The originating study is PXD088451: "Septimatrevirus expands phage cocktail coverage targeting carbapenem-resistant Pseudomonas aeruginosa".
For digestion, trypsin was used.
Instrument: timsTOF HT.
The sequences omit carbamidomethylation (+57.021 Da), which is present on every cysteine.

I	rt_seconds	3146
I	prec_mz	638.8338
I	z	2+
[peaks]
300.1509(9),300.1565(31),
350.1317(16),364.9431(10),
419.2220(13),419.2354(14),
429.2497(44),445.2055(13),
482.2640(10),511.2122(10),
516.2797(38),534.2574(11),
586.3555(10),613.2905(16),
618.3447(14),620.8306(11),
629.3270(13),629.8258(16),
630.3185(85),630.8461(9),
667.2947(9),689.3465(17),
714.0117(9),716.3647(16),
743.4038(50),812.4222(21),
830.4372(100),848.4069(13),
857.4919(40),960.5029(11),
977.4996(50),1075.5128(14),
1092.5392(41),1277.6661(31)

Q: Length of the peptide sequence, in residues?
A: A total of 12 residues.

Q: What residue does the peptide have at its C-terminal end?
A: K, that is, lysine.

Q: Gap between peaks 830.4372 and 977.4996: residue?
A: Subtraction gives 147.0624, which matches the residue mass of phenylalanine (F) (147.0684).

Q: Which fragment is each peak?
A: 830.4372 (y8); 630.3185 (y6); 743.4038 (y7); 977.4996 (y9); 429.2497 (y4); 1092.5392 (y10); 516.2797 (y5); 300.1565 (b3); 812.4222 (y8-18); 629.8258 (parent-18^2+); 613.2905 (y6-17); 1075.5128 (y10-17); 848.4069 (b8); 629.3270 (b6-18); 534.2574 (b5)

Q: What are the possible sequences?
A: LADFSINSPQGK 0.99

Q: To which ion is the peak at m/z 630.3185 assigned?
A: The ion y6 accounts for m/z 630.3185: the last 6 residues (NSPQGK), charge 1+.

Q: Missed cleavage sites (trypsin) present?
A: No missed sites.